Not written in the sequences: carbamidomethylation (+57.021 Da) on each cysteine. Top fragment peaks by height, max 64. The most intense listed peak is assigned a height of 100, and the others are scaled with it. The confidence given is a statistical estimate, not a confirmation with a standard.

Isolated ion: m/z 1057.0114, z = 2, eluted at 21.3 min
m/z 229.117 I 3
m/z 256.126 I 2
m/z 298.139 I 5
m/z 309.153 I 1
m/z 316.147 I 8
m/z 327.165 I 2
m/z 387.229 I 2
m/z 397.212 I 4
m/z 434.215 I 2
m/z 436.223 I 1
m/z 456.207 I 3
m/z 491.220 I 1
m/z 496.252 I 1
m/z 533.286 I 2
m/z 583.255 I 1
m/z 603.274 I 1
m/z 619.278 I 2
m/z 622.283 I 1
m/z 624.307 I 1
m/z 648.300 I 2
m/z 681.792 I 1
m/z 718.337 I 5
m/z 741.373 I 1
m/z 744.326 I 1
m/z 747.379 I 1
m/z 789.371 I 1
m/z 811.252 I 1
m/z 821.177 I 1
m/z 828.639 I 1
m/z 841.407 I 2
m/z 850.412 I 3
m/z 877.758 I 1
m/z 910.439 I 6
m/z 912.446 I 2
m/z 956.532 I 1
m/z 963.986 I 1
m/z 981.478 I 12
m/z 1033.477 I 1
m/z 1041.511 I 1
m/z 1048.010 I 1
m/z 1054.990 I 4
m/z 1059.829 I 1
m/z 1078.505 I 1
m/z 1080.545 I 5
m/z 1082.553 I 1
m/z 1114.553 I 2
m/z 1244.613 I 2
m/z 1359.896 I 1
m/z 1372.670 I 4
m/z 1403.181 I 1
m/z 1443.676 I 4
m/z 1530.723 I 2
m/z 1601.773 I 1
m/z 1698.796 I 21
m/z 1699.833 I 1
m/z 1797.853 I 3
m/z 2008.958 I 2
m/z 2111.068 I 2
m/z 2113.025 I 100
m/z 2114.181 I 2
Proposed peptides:
* LDSVPASAEYVAYVDVAGMR | 0.99
Modified residues: none; Formula: C93H145N23O31S; Intensity explained: 78%; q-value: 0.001; Organism: Halobacterium salinarum; Precursor neutral mass: 2112.008 Da; Residues the ladder does not order: L1-D2, E9-Y10, A17-R20
Assignments: 229.117 = b2; 256.126 = int. PAS; 298.139 = b3-H2O; 316.147 = b3; 327.165 = int. PASA; 397.212 = b4-H2O; 434.215 = y4; 456.207 = int. PASAE; 533.286 = y5; 648.300 = y6; 741.373 = b8; 747.379 = y7; 841.407 = y16-NH3++; 910.439 = y8; 981.478 = y9; 1033.477 = b10; 1048.010 = prec-H2O++; 1080.545 = y10; 1114.553 = b11-H2O; 1372.670 = y12; 1443.676 = y13; 1530.723 = y14; 1601.773 = y15; 1698.796 = y16; 1797.853 = y17; 2113.025 = prec

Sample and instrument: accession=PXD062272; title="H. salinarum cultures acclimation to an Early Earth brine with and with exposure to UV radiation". The biological source of the sample is Halobacterium salinarum NRC-1. Cell envelopes isolated by ultracentrifugation and sucrose gradient; proteins isolated by methanol/chloroform/water extraction, then reduced, alkylated, trypsin-digested and C18-desalted; reversed-phase UHPLC on ESI-Q-TOF (maXis II), positive mode, data-dependent MS/MS. Sample details: strain: NRC-1; material: cell envelope extract; extract: cell envelope proteins, tryptic digest. The peptides result from digestion with trypsin. The mass spectrometer used for acquisition was maXis.